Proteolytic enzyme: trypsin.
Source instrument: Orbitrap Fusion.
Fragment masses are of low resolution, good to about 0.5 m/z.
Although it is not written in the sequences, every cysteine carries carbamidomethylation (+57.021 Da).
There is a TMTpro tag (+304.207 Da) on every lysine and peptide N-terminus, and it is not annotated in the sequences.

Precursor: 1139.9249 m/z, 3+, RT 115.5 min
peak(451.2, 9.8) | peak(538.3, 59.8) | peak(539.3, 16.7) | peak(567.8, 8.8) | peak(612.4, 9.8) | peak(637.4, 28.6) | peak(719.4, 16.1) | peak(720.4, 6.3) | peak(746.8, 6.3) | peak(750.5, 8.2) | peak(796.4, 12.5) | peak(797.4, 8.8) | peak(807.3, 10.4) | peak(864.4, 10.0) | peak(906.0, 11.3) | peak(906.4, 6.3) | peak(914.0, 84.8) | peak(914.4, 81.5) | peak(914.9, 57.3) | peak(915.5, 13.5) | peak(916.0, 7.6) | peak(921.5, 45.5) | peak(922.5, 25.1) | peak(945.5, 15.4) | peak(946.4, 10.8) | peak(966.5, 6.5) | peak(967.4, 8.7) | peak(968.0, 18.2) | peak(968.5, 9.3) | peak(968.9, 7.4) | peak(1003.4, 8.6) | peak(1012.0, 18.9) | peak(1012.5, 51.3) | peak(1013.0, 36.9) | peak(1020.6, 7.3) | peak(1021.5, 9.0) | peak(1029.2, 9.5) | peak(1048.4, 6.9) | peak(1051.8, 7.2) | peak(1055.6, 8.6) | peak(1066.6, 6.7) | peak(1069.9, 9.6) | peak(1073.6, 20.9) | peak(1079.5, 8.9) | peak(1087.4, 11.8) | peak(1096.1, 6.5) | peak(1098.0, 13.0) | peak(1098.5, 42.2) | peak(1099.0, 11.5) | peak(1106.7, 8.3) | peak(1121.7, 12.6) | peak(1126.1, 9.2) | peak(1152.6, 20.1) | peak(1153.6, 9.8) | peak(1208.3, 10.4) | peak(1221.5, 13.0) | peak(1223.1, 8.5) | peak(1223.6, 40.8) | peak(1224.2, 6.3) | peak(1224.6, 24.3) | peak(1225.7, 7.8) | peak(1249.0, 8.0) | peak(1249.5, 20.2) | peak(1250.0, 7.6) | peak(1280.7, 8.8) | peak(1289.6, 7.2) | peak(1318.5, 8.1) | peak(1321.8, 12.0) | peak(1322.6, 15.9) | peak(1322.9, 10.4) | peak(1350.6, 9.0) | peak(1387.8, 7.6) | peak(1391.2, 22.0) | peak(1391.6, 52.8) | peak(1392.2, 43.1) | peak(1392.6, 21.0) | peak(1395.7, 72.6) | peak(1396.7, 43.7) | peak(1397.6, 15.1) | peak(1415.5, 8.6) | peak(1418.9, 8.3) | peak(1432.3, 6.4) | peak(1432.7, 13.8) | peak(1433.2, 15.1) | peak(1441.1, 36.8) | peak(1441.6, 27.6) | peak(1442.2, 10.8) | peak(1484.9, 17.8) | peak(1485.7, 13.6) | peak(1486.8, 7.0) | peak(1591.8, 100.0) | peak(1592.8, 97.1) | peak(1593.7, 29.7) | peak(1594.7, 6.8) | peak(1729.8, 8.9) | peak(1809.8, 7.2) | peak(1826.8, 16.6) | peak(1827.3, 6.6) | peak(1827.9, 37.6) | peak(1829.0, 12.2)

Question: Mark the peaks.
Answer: 451.2 = y1; 538.3 = y2; 637.4 = y3; 750.5 = y4; 864.4 = y5; 921.5 = y6; 1020.6 = y7; 1321.8 = y9; 1729.8 = y12; 1826.8 = y13; 914.0 = y13++; 1012.5 = y15++; 1098.5 = y17++; 719.4 = b4; 966.5 = b6; 1152.6 = b8; 1223.6 = b9; 1280.7 = b10; 1395.7 = b11; 746.8 = b12++; 1591.8 = b13; 796.4 = b13++; 967.4 = b16++; 1249.0 = b20++; 1391.6 = b23++; 1441.1 = b24++; 1809.8 = y13-NH3; 539.3 = y2 isotope; 720.4 = b4 isotope; 922.5 = y6 isotope; 1153.6 = b8 isotope; 1396.7 = b11 isotope; 1592.8 = b13 isotope

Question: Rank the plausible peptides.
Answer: {"SITLSCSVAGDPVPNMYWDVGNLVSK": 0.99}